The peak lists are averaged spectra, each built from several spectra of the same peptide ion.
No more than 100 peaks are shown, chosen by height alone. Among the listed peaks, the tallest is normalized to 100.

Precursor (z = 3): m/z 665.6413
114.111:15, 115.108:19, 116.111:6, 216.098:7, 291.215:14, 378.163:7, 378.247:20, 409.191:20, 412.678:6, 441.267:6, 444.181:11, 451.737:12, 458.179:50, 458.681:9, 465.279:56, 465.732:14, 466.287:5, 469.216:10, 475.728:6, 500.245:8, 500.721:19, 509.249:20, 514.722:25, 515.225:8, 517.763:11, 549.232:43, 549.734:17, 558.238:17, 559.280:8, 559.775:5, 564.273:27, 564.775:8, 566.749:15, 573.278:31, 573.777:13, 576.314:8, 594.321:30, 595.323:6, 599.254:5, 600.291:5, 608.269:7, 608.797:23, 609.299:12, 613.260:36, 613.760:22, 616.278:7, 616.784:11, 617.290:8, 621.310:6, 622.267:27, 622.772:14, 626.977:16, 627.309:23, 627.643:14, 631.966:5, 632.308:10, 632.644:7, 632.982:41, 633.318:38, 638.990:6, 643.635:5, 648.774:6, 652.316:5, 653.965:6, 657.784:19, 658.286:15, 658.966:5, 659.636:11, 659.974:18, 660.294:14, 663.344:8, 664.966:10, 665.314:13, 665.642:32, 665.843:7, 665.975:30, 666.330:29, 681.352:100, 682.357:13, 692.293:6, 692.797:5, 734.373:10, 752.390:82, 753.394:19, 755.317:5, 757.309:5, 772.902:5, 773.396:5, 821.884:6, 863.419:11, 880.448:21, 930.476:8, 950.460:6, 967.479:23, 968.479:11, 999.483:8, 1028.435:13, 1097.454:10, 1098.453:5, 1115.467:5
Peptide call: [+144.1021]-ARS[+79.9663]SEC[+57.0215]LSQASESSK[+144.1021]
Conf.: likely, 70%
Runners-up: [+144.1021]-ARSS[+79.9663]EC[+57.0215]LSQASESSK[+144.1021] (unlikely, 30%)
These differ only in where the modification sits.
Source protein: Protein Shroom4 (Shroom4, Q1W617); Species: Mus musculus
Ion assignments (first sequence): 114.111 (reporter), 115.108 (reporter), 116.111 (reporter), 216.098 (int. SQ), 291.215 (y1), 378.163 (b5²⁺), 378.247 (y2), 409.191 (b6-H3PO4²⁺), 441.267 (b3-H3PO4), 458.179 (b6²⁺), 458.681 (b6²⁺ 13C), 465.279 (y3), 465.732 (b7-H3PO4²⁺), 466.287 (y3 13C), 475.728 (y8-NH3²⁺), 509.249 (b8-H3PO4²⁺), 514.722 (b7²⁺), 515.225 (b7²⁺ 13C), 549.232 (b8-H2O²⁺), 549.734 (b8-H2O²⁺ 13C), 558.238 (b8²⁺), 573.278 (b9-H3PO4²⁺), 573.777 (b9-H3PO4²⁺ 13C), 576.314 (y4-H2O), 594.321 (y4), 595.323 (y4 13C), 608.269 (b4-H2O), 608.797 (b10-H3PO4²⁺), 609.299 (b10-H3PO4²⁺ 13C), 613.260 (b9-H2O²⁺), 613.760 (b9-H2O²⁺ 13C), 622.267 (b9²⁺), 622.772 (b9²⁺ 13C), 632.982 (precursor-H3PO4³⁺), 633.318 (precursor-H3PO4³⁺ 13C), 648.774 (b10-H2O²⁺), 652.316 (b11-H3PO4²⁺), 657.784 (b10²⁺), 658.286 (b10²⁺ 13C), 659.636 (precursor-H2O³⁺), 659.974 (precursor-H2O³⁺ 13C), 663.344 (y5-H2O), 665.642 (precursor³⁺), 665.975 (precursor³⁺ 13C), 681.352 (y5), 682.357 (y5 13C), 692.293 (b11-H2O²⁺), 692.797 (b11-H2O²⁺ 13C), 734.373 (y6-H2O), 752.390 (y6), 753.394 (y6 13C), 755.317 (b5), 757.309 (b12-NH3²⁺), 863.419 (y7-NH3), 880.448 (y7), 950.460 (y8-NH3), 967.479 (y8), 968.479 (y8 13C), 1028.435 (b7), 1097.454 (b8-H2O), 1098.453 (b8-H2O 13C), 1115.467 (b8)

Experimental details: The sample comes from Mus musculus. Fragment ions were generated by HCD.